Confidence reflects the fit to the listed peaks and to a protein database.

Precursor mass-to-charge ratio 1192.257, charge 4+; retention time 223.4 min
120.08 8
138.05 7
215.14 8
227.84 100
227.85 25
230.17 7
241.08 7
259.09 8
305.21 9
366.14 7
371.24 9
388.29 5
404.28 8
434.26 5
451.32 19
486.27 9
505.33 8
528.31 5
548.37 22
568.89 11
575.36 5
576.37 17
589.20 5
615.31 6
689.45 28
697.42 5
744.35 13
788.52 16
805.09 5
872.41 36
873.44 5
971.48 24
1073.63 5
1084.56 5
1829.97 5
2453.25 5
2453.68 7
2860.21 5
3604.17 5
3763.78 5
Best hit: [TMTpro]-VTALVNGNIEQM[Oxidation]GNGFQDLQDDS[Phospho]S[Phospho]EEQS[Phospho]DIVQEEDRPV
Confidence: 0.65
Peaks accounted for: F immonium 120.08; y2 215.14; int(EE-18) 241.08; int(EE) 259.09; whole tag 305.21; y3 371.24; b1 404.28; y4 486.27; b2 505.33; a3 548.37; b3 576.37; y5 615.31; b4 689.45; y6 744.35; b5 788.52; y7 872.41; y8 971.48; b8 1073.63; y9 1084.56

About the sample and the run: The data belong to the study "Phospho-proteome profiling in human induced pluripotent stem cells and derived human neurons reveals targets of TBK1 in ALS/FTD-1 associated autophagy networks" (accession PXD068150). The sample was sourced from Homo sapiens. Recorded for this sample: method: TMTpro 18-plex, Orbitrap HCD MS2. Protease: trypsin. MS2 fragmentation method: HCD.